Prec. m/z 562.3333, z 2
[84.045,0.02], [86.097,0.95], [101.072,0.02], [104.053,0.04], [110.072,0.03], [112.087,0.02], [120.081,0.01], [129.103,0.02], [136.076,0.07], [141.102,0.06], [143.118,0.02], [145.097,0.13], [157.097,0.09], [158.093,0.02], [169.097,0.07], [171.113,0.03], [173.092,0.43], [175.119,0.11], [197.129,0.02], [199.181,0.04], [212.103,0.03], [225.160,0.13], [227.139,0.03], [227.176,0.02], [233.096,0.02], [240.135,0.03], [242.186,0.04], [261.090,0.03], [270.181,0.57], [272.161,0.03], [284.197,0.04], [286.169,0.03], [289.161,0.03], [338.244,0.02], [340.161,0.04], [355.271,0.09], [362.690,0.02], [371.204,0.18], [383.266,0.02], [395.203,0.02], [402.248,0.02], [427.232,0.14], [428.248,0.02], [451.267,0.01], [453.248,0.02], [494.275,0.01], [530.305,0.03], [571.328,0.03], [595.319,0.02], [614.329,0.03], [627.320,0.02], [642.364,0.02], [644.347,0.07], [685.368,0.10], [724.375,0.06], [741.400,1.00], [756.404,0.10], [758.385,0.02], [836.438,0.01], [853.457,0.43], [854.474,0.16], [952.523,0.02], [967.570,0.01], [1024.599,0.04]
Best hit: VGLLPNQINR
P(correct): 0.99
Mods: none | Theoretical neutral mass: 1122.6509 Da | Precursor mass error: +1.0 ppm | Bonds covered: 9 of 9 | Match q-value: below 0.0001 | Organism: Paracoccus denitrificans | Order not fixed by the main ion series: none
Identified fragments:
84.045: Q-NH3 immonium
86.097: L/I immonium
101.072: Q immonium
112.087: R-NH3 immonium
129.103: a2
143.118: internal GL-CO
157.097: b2
158.093: y1-NH3
171.113: internal GL
175.119: y1
199.181: internal LL-CO
212.103: internal PN
227.176: internal LL
242.186: a3
270.181: b3
284.197: internal GLL
289.161: y2
340.161: internal PNQ
355.271: a4
362.690: y6-NH3++
371.204: y6++
383.266: b4
402.248: y3
453.248: internal LPNQ
530.305: y4
627.320: y5-NH3
644.347: y5
724.375: y6-NH3
741.400: y6
967.570: y8
1024.599: y9
Probably mixed in: TAVPAAYYIR, 2+, precursor 562.81. Ions: b2 173.092, b3 272.161, y3 451.267, y4 614.329, y5 685.368, y6 756.404, y7 853.457, y8 952.523

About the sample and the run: Source species: Paracoccus denitrificans PD1222. Conditions of this sample: strain: PD1222; material: cells; time: mid-exponential phase; extract: SDS lysate, tryptic peptides (SP3). Proteins were cut into peptides with trypsin. Mass spectrometer used: Q Exactive.